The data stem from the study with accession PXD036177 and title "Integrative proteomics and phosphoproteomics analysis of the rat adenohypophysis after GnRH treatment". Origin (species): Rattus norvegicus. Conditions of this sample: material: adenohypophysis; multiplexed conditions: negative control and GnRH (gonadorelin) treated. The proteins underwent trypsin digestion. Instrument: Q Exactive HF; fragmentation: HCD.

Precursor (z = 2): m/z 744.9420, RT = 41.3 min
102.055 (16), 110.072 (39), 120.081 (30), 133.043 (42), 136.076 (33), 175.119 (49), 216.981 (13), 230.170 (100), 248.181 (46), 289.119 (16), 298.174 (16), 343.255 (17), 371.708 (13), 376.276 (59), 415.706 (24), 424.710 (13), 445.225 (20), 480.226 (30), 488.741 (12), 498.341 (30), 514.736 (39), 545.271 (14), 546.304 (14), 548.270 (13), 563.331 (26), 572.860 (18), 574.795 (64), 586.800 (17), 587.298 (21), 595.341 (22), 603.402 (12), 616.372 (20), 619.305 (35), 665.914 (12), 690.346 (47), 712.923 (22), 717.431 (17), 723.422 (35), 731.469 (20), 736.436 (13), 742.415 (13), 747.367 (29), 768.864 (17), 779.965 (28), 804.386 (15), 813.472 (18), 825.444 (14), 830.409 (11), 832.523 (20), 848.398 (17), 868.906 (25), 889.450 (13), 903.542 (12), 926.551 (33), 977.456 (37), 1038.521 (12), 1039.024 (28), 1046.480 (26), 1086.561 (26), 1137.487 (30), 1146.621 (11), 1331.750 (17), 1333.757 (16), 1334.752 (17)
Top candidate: [TMT6plex]-LNEGLGLPPPPR
Confidence: good, 90%
Close rivals: none
Modifications: a TMT 6/10/11-plex tag on the N-terminus
Molecular formula: C65[13C]4H114N17[15N]O18
Precursor error: +2.1 ppm
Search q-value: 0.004
Source protein: Scaffold attachment factor B2 (Safb2, A0A8I6AJV7)
Organism: Rattus norvegicus
Observed mass: 1487.869 Da
Ion assignments: 175.119 = y1 | 563.331 = y5 | 903.542 = y9 | 1146.621 = y11 | 343.255 = b1 | 813.472 = b6 | 926.551 = b7 | 546.304 = y5-NH3 | 736.436 = p-NH3^2 | 102.055 = E immonium | 230.170 = whole tag